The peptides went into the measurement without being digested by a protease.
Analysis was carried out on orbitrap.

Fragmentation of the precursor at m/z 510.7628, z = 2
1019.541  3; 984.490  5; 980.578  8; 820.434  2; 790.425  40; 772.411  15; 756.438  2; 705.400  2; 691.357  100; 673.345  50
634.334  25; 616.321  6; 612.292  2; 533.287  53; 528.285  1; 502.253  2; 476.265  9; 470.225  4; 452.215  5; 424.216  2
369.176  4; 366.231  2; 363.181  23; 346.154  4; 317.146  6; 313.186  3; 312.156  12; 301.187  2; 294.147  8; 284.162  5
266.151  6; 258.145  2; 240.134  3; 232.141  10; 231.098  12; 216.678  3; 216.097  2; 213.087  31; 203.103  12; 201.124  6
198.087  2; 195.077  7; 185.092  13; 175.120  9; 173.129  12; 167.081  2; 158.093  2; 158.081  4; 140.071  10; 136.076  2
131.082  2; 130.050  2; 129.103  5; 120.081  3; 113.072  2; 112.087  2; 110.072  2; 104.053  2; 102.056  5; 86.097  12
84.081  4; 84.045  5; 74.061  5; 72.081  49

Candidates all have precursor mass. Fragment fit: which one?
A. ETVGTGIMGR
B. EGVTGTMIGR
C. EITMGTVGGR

Option A: ETVGTGIMGR.

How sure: firm
Ion assignments: 72.081: immonium V | 74.061: immonium T | 84.045: immonium E-H2O | 86.097: immonium L/I | 102.056: a1 | 104.053: immonium M | 112.087: immonium R-NH3 | 158.093: y1-NH3 | 173.129: int. TV-CO | 175.120: y1 | 198.087: int. GTG-H2O | 201.124: int. TV | 203.103: a2 | 213.087: b2-H2O | 216.097: int. GTG | 231.098: b2 | 232.141: y2 | 240.134: int. TVG-H2O | 258.145: int. TVG | 312.156: b3-H2O | 346.154: y3-NH3 | 363.181: y3 | 369.176: b4-H2O | 470.225: b5-H2O | 476.265: y4 | 502.253: prec-NH3 2+ | 533.287: y5 | 616.321: y6-H2O | 634.334: y6 | 673.345: y7-H2O | 691.357: y7 | 772.411: y8-H2O | 790.425: y8